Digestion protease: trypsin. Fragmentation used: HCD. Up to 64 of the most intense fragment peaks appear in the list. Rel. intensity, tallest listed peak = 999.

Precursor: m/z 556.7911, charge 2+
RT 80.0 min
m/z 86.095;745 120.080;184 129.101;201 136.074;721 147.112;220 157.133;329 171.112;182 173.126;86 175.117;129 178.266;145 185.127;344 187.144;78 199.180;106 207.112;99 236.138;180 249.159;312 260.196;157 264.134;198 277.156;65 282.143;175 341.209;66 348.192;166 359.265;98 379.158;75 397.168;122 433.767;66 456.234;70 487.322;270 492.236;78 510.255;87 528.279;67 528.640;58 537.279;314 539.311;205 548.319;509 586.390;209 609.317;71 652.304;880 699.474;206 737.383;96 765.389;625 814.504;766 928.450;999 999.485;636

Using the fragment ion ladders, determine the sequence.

The precursor m/z of 556.7911 at charge 2+ translates to a neutral mass of 1111.568 Da.

For the y series, read from the C-terminus and start from water plus a proton (19.018):
y1 175.117: +156.099 = R
y? 537.279: +362.162 = a gap of unknown composition
y? 652.304: +115.025 = D
y? 765.389: +113.085 = L/I
y? 928.450: +163.061 = Y
y? 999.485: +71.035 = A
Delta mass, final y ion to intact peptide (MH+): 113.09 = L/I

Stepping through the b ions from the N-terminus, beginning from a proton (1.007):
b2 185.127: +184.120 = a gap that could be A + L/I
b3 348.192: +163.065 = Y

Partial sequence: LAYLD[362.162 Da]R. Mass does not tell L from I, so L stands for either.

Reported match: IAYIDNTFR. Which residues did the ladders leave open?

The gap of 362.162 is NTF, calculated 362.159.
Total: 1111.566 Da calculated, 1111.568 Da from the precursor.

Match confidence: high
Interpreted peaks: y7 (928.450), y5 (652.304), imm L/I (86.095), imm Y (136.074), y8 (999.485), y6 (765.389), b2 (185.127), a2 (157.133), y4 (537.279), internal-YI-CO (249.159), imm F (120.080), b3 (348.192), y1 (175.117), internal-YI (277.156)